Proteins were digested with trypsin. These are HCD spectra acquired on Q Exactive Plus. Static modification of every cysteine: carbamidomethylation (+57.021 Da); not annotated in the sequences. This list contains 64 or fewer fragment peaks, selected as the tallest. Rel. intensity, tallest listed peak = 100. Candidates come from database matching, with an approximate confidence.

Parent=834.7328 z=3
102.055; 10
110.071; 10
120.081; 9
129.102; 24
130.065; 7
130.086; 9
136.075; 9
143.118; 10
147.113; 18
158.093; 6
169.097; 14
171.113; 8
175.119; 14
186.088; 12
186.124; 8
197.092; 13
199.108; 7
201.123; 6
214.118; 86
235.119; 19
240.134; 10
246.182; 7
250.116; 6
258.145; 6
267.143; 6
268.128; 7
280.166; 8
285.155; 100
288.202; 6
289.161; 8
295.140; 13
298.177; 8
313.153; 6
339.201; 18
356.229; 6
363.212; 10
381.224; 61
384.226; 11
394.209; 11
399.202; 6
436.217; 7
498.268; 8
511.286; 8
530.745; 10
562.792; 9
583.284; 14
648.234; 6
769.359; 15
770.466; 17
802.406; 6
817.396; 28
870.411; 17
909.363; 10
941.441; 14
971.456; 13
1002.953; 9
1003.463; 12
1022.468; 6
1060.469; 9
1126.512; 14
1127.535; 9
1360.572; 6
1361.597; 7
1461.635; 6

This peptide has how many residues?
Residues: 23.

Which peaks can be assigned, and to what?
110.071 → immonium H
129.102 → y1-H2O
130.086 → y1-NH3
143.118 → int(AV-CO)
147.113 → y1
158.093 → int(NA-CO)
171.113 → int(AV)
186.088 → int(NA)
186.124 → a2
197.092 → b2-NH3
199.108 → int(PT)
201.123 → int(TV)
214.118 → b2
235.119 → int(PH)
267.143 → b3-H2O
268.128 → b3-NH3
280.166 → int(PTV-H2O)
285.155 → b3
298.177 → int(PTV)
356.229 → a4
363.212 → y3-H2O
381.224 → y3
384.226 → b4
498.268 → b5
583.284 → y5
769.359 → y6
870.411 → y7
941.441 → y8
1002.953 → y18 2+
1003.463 → y18 2+ 13C
1126.512 → y10
1360.572 → y12
1461.635 → y13

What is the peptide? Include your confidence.
1. VNAVNPTVVM[Oxidation]TSM[Oxidation]GQATWSDPHK (99%)